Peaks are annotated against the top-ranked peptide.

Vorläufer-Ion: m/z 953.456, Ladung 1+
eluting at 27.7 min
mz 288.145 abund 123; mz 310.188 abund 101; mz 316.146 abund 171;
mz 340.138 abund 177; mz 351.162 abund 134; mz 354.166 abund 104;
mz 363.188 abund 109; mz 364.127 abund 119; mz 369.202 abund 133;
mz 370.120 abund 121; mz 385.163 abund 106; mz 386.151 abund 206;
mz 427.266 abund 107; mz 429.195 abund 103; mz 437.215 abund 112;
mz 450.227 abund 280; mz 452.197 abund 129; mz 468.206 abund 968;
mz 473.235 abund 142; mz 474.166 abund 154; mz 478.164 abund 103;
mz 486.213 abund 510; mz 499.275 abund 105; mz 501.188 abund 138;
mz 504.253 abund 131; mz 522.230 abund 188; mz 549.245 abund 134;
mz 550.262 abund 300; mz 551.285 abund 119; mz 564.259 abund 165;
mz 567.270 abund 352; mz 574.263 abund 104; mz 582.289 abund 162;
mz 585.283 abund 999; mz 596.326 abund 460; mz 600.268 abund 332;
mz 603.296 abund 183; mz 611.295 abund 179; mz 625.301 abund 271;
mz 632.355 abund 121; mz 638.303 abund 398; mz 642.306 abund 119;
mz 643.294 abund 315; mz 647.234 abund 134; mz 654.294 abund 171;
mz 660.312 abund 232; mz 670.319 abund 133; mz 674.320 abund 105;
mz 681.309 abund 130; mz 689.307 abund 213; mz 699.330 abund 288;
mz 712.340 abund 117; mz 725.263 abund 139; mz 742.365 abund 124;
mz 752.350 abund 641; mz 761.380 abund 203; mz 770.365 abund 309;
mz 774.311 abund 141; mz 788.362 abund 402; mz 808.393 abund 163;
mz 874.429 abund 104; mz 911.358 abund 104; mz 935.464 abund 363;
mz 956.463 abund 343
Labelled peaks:
351.162: y4
450.227: y5
551.285: y6
638.303: y7
316.146: b3
603.296: b6
660.312: b7
788.362: b9
486.213: b5-18
585.283: b6-18
642.306: b7-18
699.330: b8-18
770.365: b9-18
288.145: a3
Putative IDs:
* DTVSTVGGAF | 99%
Mods: none | Molecular formula: C41H64N10O16 | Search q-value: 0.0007 | Protein: Ras-related protein Rab-20 (RAB20, Q9NX57) | Position in protein: 32-41 | Taxon: Homo sapiens | Neutral mass: 952.449 Da

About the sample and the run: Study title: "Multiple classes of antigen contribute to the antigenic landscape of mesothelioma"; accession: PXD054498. The analysed material came from Homo sapiens. Conditions of this sample: material: pleural effusion cells; clinical group: epithelioid malignant pleural mesothelioma; extract: HLA class I peptides (W6/32 immunoprecipitation). The peptides were not produced by a protease digestion step. The spectra were recorded on Bruker Daltonics timsTOF series.